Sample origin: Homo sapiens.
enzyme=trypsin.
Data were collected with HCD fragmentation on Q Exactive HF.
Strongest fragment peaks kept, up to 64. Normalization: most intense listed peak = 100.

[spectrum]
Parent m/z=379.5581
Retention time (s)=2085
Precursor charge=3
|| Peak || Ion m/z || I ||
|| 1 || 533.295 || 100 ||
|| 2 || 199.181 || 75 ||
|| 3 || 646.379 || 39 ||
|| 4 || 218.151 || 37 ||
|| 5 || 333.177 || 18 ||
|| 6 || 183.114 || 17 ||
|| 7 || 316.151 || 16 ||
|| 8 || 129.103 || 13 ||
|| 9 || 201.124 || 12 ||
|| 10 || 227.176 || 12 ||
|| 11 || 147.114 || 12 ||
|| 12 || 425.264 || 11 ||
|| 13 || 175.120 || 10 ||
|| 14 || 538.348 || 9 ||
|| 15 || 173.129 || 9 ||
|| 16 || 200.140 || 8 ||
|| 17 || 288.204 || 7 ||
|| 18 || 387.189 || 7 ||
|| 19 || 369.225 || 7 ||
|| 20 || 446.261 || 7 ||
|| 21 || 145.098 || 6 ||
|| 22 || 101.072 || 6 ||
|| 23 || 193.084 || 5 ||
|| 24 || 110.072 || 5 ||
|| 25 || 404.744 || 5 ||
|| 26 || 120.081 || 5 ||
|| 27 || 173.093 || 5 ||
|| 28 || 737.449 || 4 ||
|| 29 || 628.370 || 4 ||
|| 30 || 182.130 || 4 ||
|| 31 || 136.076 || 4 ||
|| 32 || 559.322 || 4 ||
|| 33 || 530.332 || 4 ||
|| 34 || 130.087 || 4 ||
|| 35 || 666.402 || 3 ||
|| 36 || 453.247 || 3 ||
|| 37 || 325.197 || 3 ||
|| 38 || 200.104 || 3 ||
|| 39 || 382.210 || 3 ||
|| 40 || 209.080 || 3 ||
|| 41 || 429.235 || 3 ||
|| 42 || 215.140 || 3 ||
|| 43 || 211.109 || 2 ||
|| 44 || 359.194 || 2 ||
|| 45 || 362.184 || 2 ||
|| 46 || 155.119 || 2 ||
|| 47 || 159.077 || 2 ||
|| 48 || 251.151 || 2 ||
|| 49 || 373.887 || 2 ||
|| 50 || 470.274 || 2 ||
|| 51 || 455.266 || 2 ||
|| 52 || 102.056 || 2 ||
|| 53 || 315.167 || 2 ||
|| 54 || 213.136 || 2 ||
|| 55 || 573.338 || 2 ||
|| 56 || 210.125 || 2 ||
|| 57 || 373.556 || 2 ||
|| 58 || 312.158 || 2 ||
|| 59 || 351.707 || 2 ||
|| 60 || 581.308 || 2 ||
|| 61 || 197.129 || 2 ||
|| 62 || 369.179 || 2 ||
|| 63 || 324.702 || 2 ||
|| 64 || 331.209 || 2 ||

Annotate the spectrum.
y1 175.12, y2 288.20, y3 425.26, y3++ 213.14, y4 538.35, y5 666.40, y6 737.45, y6++ 369.23, y7++ 404.74, y8++ 455.27, y5-NH3++ 325.20, y8-H2O++ 446.26, b2-H2O 210.13, b2-NH3 211.11, b3-NH3 312.16, b4-H2O 382.21, b5-H2O 453.25, b6-H2O 581.31, a1 101.07, a2 200.14, p-H2O+++ 373.56, imm H 110.07, p-H2O+++ 13C 373.89

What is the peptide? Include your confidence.
  QVTAAQLHLR (0.99)

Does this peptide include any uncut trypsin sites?
No.

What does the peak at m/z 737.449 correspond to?
The ion observed at m/z 737.449 is y6. It represents the last 6 residues (AQLHLR), charge 1+.

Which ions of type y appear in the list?
y1, y2, y3, y4, y5, y6, y7 and y8.